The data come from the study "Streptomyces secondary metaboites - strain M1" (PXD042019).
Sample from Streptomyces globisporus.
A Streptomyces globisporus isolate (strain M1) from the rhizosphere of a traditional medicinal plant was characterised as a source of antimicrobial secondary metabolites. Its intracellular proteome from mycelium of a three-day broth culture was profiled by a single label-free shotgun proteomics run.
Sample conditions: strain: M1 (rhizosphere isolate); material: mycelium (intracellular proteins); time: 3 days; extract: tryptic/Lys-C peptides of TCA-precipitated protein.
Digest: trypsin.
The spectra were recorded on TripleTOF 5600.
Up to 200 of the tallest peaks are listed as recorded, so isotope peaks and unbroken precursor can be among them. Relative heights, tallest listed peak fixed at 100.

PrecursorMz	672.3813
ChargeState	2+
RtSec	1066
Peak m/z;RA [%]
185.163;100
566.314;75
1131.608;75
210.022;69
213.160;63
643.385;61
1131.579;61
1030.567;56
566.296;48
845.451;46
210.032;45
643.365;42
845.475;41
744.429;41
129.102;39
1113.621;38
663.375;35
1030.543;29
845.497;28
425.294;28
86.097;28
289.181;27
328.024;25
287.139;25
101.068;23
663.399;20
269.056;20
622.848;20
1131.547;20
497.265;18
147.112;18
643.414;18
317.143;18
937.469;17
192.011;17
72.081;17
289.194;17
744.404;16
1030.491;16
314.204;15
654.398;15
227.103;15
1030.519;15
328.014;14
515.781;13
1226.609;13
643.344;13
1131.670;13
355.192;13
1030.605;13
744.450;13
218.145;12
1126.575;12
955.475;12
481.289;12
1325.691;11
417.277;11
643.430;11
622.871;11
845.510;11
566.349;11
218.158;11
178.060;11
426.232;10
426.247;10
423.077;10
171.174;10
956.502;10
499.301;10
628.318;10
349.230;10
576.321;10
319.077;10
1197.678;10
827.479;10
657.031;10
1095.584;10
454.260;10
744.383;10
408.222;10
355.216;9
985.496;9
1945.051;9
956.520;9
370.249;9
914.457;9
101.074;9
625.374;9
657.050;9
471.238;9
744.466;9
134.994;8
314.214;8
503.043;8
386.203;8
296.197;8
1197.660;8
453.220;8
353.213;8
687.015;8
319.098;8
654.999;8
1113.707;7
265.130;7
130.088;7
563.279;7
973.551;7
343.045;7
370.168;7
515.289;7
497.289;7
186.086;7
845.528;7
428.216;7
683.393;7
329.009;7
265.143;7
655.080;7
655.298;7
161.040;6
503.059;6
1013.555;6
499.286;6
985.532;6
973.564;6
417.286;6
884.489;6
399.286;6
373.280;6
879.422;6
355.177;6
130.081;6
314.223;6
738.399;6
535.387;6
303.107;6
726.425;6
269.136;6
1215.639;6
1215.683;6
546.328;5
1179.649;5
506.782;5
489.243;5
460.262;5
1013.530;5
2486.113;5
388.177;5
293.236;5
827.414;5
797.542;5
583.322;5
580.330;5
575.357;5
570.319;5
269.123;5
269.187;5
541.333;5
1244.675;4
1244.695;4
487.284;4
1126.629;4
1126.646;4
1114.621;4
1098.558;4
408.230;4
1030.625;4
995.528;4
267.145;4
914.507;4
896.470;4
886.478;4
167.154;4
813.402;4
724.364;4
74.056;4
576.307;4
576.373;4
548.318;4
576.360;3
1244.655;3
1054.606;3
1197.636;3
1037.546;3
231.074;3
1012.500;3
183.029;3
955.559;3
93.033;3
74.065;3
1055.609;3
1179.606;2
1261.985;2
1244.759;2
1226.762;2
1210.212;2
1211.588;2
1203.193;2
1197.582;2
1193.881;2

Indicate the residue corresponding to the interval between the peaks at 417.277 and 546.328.
The gap comes to 129.051. The residue that fits is glutamate (E), residue mass 129.043.

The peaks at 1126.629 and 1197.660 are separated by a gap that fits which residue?
The peaks are 71.031 apart, matching alanine (A) with residue mass 71.037.

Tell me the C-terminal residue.
Lysine, symbol K.

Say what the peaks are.
* 147.112 = y(1) +K
* 417.277 = y(4) +KAA
* 546.328 = y(5) +E
* 643.385 = y(6) +P
* 744.429 = y(7) +T
* 845.475 = y(8) +T
* 973.551 = y(9) +Q
* 1030.543 = y(10) +G
* 515.781 = y(10)^2+
* 1131.608 = y(11) +T
* 566.296 = y(11)^2+
* 1244.695 = y(12) +L
* 622.848 = y(12)^2+
* 213.160 = b(2) +VL
* 314.204 = b(3) +T
* 499.286 = b(5) +GQ
* 1126.629 = b(11)
* 1197.660 = b(12) +A
* 129.102 = y(1)-18
* 130.088 = y(1)-17
* 625.374 = y(6)-18
* 726.425 = y(7)-18
* 827.479 = y(8)-18
* 956.502 = y(9)-17
* 1013.530 = y(10)-17
* 506.782 = y(10)-18^2+
* 296.197 = b(3)-18
* 353.213 = b(4)-18
* 1037.546 = b(10)-18
* 1179.649 = b(12)-18
* 185.163 = a(2)
* 663.375 = parent-18^2+
* 426.232 = internal PEKA
* 428.216 = internal QTTP
* 72.081 = immonium V
* 86.097 = immonium L/I

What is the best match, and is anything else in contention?
#1 VLTGQTTPEKAAK (0.99)

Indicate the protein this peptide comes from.
Extracellular solute-binding protein (D3105_20655, A0A423UWS5), residues 397 to 409; the same sequence is also encoded elsewhere (other genes: 1).

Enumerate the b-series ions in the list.
b2, b3, b5, b11 and b12.